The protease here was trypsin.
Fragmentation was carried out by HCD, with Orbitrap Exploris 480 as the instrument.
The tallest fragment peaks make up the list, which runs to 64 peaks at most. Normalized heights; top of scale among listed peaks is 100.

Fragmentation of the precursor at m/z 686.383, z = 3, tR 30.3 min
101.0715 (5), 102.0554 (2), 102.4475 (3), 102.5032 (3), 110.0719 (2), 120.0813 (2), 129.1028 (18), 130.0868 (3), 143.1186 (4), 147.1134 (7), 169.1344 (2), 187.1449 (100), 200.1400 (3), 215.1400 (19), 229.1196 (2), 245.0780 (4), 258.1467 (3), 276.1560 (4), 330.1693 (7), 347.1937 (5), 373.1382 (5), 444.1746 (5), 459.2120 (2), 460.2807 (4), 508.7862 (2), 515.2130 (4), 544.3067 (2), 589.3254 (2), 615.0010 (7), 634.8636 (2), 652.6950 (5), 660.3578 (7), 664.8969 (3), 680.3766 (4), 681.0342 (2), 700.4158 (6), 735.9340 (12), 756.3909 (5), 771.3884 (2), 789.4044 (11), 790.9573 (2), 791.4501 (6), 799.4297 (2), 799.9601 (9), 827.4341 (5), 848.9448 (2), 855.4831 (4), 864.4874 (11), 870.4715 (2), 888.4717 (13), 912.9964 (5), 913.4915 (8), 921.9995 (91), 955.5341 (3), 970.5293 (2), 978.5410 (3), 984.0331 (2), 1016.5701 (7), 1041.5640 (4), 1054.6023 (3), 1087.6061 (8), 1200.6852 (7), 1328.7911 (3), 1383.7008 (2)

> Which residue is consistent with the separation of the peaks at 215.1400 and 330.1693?
The spacing of 115.0293 matches aspartate (D), whose residue mass is 115.0269.

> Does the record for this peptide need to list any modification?
Negative.

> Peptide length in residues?
Residues: 19.

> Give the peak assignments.
y1 +K (147.1134); y2 +E (276.1560); y3 +A (347.1937); y4 +L (460.2807); y5 +E (589.3254); y6 +A (660.3578); y7 +E (789.4044); y8 +V (888.4717); y9 +K (1016.5701); y9++ (508.7862); y10 +A (1087.6061); y10++ (544.3067); y11 +L (1200.6852); y12 +K (1328.7911); y12++ (664.8969); y13++ +A (700.4158); y14++ +A (735.9340); y15++ +Q (799.9601); y16++ +E (864.4874); y17++ +D (921.9995); y17+++ (615.0010); y18++ +I (978.5410); y18+++ (652.6950); b2 +TI (215.1400); b3 +D (330.1693); b4 +E (459.2120); b9 (970.5293); b10 +A (1041.5640); b12++ +KV (634.8636); b15++ +EAE (799.4297); y1-H2O (129.1028); y1-NH3 (130.0868); y2-H2O (258.1467); y7-H2O (771.3884); y8-H2O (870.4715); y15-H2O++ (790.9573); y15-NH3++ (791.4501); y16-H2O++ (855.4831); y17-H2O++ (912.9964); y17-NH3++ (913.4915); a2 (187.1449); precursor-H2O+++ (680.3766); int(AK) (200.1400); int(ID) (229.1196); int(DE) (245.0780); int(DEQ) (373.1382); int(DEQA) (444.1746); imm Q (101.0715); imm E (102.0554)

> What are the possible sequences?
{"TIDEQAAKLAKVEAELAEK": 0.99}